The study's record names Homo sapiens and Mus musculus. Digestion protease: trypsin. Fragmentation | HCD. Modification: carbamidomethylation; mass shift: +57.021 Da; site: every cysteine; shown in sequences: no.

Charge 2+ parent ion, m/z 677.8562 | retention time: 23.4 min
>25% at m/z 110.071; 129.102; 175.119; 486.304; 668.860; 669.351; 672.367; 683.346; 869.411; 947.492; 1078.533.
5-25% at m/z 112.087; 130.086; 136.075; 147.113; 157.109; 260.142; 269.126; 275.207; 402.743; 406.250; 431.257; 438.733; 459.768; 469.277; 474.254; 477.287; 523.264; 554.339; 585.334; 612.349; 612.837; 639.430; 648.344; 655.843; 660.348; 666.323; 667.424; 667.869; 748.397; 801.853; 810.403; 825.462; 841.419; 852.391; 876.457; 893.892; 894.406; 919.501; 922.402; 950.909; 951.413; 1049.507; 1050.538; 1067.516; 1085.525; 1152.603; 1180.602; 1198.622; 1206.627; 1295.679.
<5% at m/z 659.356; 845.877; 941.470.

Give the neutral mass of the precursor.
Applying (m/z − 1.00728) × 2 yields 1353.698 Da.

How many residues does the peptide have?
Number of residues: 13.

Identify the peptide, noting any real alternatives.
1. RLGSGPDGEPTIR, 99%

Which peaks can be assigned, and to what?
* 669.351 = p-NH3^2+
* 683.346 = b7
* 672.367 = y6
* 869.411 = b9
* 175.119 = y1
* 486.304 = y4
* 668.860 = p-H2O^2+
* 1180.602 = b12
* 1198.622 = y12
* 1152.603 = a12
* 1067.516 = b11
* 157.109 = y1-H2O
* 1085.525 = y11
* 841.419 = a9
* 666.323 = b7-NH3
* 469.277 = y4-NH3
* 852.391 = b9-NH3
* 1049.507 = b11-H2O
* 112.087 = immonium R-NH3
* 941.470 = y9

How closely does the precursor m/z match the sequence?
With a calculated m/z of 677.8573, the error comes to -1.6 ppm.